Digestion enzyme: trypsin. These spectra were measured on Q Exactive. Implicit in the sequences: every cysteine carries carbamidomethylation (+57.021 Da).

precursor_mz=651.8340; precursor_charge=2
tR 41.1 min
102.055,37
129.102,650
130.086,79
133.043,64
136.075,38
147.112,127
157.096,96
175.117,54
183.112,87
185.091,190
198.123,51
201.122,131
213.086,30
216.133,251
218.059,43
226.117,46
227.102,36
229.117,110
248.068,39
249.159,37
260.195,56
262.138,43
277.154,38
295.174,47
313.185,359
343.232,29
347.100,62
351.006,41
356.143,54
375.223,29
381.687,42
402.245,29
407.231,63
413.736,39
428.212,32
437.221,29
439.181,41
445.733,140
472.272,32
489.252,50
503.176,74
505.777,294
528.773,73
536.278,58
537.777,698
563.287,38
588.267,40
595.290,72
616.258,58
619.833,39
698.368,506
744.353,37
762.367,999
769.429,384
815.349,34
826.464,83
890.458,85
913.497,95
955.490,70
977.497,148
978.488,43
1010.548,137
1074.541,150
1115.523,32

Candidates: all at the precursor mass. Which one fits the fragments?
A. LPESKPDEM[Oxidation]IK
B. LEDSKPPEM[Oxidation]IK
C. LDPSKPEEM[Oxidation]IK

LDPSKPEEM[Oxidation]IK, listed as C. b and y ions matched: 5 for A, 5 for B and 14 for C.

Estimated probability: 99%
Ion assignments: 102.055 immonium E; 129.102 y1-H2O; 130.086 y1-NH3; 147.112 y1; 157.096 int. PS-CO; 185.091 int. PS; 198.123 int. SK-H2O; 201.122 a2; 213.086 int. DP; 216.133 int. SK; 227.102 int. PE; 229.117 b2; 260.195 y2; 295.174 int. PSK-H2O; 313.185 int. PSK; 343.232 y3-CH4SO; 356.143 int. PEE; 381.687 y6(2+); 407.231 y3; 413.736 y7-CH4SO(2+); 428.212 int. DPSK; 437.221 y7-NH3(2+); 445.733 y7(2+); 472.272 y4-CH4SO; 489.252 y8(2+); 503.176 int. PEEM[Oxidation]; 505.777 y9-CH4SO(2+); 528.773 y9-H2O(2+); 536.278 y4; 537.777 y9(2+); 563.287 y10-CH4SO(2+); 595.290 y10(2+); 616.258 int. PEEM[Oxidation]I; 619.833 p-CH4SO(2+); 698.368 y6-CH4SO; 744.353 y6-H2O; 762.367 y6; 826.464 y7-CH4SO; 890.458 y7; 913.497 y8-CH4SO; 977.497 y8; 1010.548 y9-CH4SO; 1074.541 y9